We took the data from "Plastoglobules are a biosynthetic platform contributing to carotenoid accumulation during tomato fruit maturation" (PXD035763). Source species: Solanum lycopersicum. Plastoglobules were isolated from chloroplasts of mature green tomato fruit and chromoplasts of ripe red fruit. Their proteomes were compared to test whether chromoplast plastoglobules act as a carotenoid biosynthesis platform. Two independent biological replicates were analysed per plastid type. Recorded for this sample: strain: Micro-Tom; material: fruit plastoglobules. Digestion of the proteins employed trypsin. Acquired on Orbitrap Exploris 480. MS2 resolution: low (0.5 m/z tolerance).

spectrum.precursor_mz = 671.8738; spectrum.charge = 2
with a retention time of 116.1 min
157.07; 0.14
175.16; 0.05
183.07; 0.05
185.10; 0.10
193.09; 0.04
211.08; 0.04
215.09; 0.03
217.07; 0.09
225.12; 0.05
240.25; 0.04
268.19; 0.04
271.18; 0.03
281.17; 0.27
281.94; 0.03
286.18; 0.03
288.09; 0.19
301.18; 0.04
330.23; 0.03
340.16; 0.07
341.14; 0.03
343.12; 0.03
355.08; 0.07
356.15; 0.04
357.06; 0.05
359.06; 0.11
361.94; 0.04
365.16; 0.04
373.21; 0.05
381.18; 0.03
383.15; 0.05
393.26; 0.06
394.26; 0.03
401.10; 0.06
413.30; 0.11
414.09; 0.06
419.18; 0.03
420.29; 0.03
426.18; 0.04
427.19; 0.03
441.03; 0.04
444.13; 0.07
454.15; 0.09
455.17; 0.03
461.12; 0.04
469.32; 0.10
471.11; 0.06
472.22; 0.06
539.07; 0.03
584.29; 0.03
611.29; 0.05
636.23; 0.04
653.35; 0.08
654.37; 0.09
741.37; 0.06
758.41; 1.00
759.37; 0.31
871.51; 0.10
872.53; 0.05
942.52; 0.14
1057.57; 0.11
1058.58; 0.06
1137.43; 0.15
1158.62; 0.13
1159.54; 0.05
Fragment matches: 175.16: y1 | 288.09: y2 | 419.18: y3 | 758.41: y6 | 871.51: y7 | 942.52: y8 | 1057.57: y9 | 1158.62: y10 | 185.10: b2 | 286.18: b3 | 401.10: b4 | 271.18: y2-NH3 | 741.37: y6-NH3 | 268.19: b3-H2O | 383.15: b4-H2O | 454.15: b5-H2O | 373.21: a4 | 654.37: a7 | 157.07: y1-H2O or a2 | 759.37: y6 M+1 | 872.53: y7 M+1 | 1058.58: y9 M+1 | 1159.54: y10 M+1
Peptide call: ALTDAIPLEMIR [high]
Formula: C59H103N15O18S
Theoretical neutral mass: 1341.7326 Da
Precursor error: +0.3 ppm
Explained intensity: 56%
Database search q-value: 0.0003
Protein: Linoleate 9S-lipoxygenase A (LOX1.1, P38415)
Species: Solanum lycopersicum
Neutral mass: 1341.733 Da